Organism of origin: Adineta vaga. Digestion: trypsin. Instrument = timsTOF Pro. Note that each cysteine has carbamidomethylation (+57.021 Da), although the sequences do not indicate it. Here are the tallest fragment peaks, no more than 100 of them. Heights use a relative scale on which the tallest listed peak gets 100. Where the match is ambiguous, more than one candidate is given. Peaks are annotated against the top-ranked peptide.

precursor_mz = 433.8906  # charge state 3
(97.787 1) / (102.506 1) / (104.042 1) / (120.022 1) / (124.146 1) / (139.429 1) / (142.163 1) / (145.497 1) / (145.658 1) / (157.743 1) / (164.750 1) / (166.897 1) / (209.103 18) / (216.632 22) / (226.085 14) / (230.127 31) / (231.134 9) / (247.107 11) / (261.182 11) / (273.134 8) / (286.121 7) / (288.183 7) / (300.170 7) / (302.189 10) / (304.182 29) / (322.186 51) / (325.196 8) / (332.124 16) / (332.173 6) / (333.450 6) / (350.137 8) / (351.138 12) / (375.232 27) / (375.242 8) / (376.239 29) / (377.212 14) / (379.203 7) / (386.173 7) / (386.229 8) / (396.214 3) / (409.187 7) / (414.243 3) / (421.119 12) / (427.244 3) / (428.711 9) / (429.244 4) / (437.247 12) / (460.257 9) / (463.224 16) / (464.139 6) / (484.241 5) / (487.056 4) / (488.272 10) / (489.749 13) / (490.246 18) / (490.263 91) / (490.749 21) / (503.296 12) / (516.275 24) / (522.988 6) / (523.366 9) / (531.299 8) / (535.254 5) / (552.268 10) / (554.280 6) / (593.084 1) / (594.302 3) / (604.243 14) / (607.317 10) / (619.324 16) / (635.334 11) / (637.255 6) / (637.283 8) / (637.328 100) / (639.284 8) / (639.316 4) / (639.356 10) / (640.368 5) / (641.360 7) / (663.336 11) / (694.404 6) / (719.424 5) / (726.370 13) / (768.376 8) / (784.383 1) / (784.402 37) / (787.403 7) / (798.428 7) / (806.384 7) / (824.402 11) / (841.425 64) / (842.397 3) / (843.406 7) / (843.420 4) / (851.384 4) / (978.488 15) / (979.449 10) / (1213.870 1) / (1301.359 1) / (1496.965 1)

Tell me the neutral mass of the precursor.
A neutral mass of 1298.650 Da follows from (m/z − 1.00728) × 3.

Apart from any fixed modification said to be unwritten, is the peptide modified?
No, there is none to report.

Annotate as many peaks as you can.
375.23 y3 +SLR
490.26 y4 +D
637.33 y5 +F
784.40 y6 +F
841.43 y7 +G
978.49 y8 +H
489.75 y8^2
209.10 b2 +HA
322.19 b3 +L
230.13 b4^2 +H
516.28 b5 +G
663.34 b6 +F
332.17 b6^2
463.22 b8^2 +FD
619.32 y5-H2O
824.40 y7-NH3
304.18 b3-H2O
554.28 b10-H2O^2
488.27 a5
332.12 internal FDS-H2O
350.14 internal FDS

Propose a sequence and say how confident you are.
HALHGFFDSLR (secure)

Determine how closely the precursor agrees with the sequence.
theoretical_mz=433.8913; error=-1.6 ppm.

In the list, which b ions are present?
b2, b3, b4, b5, b6 and b8.

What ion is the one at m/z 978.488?
m/z: 978.488 | Ion: y8 | Description: the last 8 residues (HGFFDSLR), charge 1+